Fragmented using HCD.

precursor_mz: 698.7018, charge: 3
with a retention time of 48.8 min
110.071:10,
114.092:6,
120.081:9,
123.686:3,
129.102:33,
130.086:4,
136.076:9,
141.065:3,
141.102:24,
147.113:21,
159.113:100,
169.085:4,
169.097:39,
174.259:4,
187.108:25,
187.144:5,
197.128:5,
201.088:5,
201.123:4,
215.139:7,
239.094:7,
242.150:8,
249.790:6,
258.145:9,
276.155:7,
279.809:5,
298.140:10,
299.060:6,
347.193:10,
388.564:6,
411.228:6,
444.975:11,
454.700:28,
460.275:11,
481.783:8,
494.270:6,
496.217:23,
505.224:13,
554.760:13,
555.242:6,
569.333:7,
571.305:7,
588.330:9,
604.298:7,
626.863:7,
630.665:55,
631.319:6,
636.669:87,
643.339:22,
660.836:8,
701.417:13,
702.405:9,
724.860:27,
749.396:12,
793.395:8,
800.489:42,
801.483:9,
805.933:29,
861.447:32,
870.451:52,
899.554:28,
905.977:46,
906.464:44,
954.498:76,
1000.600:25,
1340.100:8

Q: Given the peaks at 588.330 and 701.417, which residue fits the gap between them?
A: The residue mass of leucine or isoleucine (L/I) is 113.084, which matches the gap of 113.087.

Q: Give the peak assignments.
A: 110.071 imm H; 129.102 y1-18; 130.086 y1-17; 147.113 y1; 159.113 a2; 169.097 b2-18; 187.108 b2; 197.128 int. VP; 201.088 int. AE; 201.123 int. TV; 242.150 int. LQ; 258.145 y2-18; 276.155 y2; 298.140 int. PAE; 347.193 y3; 460.275 y4; 569.333 y10(2+); 571.305 y5-17; 588.330 y5; 636.669 y17(3+); 701.417 y6; 749.396 y13(2+); 800.489 y7; 805.933 y14(2+); 861.447 y15-18(2+); 870.451 y15(2+); 899.554 y8; 905.977 y16(2+); 954.498 y17(2+); 1000.600 y9

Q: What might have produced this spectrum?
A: SVPAELNMDHTVVLQLAEK
Match probability: 0.99